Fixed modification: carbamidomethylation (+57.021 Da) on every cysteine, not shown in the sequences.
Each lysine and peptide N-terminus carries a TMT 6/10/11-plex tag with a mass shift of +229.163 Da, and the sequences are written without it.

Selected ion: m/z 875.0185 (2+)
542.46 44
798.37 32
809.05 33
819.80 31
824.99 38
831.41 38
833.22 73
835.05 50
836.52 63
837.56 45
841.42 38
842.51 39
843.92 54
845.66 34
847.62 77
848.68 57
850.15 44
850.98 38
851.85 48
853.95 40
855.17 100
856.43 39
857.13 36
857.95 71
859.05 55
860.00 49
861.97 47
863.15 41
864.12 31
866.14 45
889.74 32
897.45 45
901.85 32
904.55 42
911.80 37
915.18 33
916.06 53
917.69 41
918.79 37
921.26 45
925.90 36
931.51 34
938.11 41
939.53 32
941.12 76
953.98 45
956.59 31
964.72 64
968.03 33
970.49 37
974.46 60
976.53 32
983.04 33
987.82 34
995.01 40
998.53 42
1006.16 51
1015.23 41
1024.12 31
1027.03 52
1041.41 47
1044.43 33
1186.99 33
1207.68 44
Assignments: 1207.68 is y11, 542.46 is b3, 974.46 is b7, 866.14 is precursor-H2O++
Putative peptide: ALQFADVIVLFGAR
ID confidence: possible, 50%
Measured neutral mass: 1748.022 Da

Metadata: The sample material stems from Homo sapiens. Sample details: material: cells; health: high grade serous ovarian cancer; extract: acetyl-lysine peptide enrichment (acetylome); multiplexed conditions: cell line pairs (platinum-sensitive and resistant), carboplatin 8 h, 24 h or vehicle, plus bridge channel. Protease for the digest: trypsin. Note that the data were acquired on Orbitrap Fusion with CID fragmentation. Fragment masses are of low resolution, good to about 0.5 m/z.